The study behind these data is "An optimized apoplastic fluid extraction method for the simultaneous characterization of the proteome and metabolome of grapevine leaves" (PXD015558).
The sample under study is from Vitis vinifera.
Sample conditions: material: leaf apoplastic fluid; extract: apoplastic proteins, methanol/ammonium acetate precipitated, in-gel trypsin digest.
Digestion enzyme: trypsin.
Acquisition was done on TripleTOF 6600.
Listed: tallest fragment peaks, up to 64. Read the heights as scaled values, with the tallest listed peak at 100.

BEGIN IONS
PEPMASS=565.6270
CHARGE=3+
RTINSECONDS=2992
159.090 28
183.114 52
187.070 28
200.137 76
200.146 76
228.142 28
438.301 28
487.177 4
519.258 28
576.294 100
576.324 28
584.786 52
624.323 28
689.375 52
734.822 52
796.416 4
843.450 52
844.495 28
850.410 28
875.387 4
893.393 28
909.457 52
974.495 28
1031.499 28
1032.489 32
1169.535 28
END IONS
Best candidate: NLWIHGMGPLGC[Carbamidomethyl]LAR [firm]
Mods: carbamidomethylation on C12
Monoisotopic mass: 1693.8545 Da
Error: +2.8 ppm
Residues whose order the peaks leave open: N1-L2, W3-I4, C12-R15
Ion assignments: y4 = 519.258 | y5 = 576.294 | y6 = 689.375 | y8 = 843.450 | y9 = 974.495 | y10 = 1031.499 | y11++ = 584.786 | b2 = 228.142 | b8 = 909.457 | a2 = 200.137 | imm W = 159.090 | y10 iso1 = 1032.489